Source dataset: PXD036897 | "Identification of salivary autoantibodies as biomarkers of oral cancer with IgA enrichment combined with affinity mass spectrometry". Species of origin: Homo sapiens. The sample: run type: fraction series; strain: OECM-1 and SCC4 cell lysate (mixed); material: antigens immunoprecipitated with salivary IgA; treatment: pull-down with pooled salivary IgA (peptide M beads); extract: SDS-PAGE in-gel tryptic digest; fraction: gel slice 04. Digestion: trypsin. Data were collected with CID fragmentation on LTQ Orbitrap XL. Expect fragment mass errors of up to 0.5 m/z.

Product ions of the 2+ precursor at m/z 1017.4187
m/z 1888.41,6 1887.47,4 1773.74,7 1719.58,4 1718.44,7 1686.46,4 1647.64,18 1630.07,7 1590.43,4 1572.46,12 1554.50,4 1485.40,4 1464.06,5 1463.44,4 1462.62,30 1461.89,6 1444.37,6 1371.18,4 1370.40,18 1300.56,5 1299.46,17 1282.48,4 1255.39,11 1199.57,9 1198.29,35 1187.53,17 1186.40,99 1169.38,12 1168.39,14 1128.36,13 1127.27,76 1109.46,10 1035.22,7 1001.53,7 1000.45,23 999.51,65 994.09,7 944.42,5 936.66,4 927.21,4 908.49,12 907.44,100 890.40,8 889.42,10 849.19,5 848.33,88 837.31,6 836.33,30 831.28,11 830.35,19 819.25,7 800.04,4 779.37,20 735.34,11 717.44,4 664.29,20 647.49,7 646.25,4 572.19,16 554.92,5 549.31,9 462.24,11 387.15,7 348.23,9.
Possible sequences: {"LSDAGQYLC[Trioxidation]QAGDDSNSNK": "90%"}
Mods: trioxidation on C9 | Formula: C79H124N24O37S | Theoretical neutral mass: 2032.8280 Da | Precursor error: -2.5 ppm | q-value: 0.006 | Protein: Polymeric immunoglobulin receptor (PIGR, P01833) | Residues: 212-230 | Organism: Homo sapiens | Residues whose order the peaks leave open: L1-A4, N18-K19
Peak identities: y3 348.23, b4 387.15, y4 462.24, y5 549.31, b6 572.19, y6-H2O 646.25, y6 664.29, b7-H2O 717.44, b7 735.34, y7 779.37, y8-NH3 819.25, b8-H2O 830.35, y8 836.33, y8 iso1 837.31, b8 848.33, b8 iso1 849.19, y9-H2O 889.42, y9 907.44, y9 iso1 908.49, b9 999.51, b9 iso1 1000.45, y10 1035.22, b10-H2O 1109.46, b10 1127.27, b10 iso1 1128.36, y11-H2O 1168.39, y11-H2O iso1 1169.38, y11 1186.40, y11 iso1 1187.53, b11 1198.29, b12 1255.39, y12-NH3 1282.48, y12 1299.46, y12 iso1 1300.56, b13 1370.40, y13 1462.62, y13 iso1 1463.44, b14 1485.40, b15-H2O 1554.50, b15 1572.46, y14 1590.43, y15 1647.64, b16 1686.46, b17 1773.74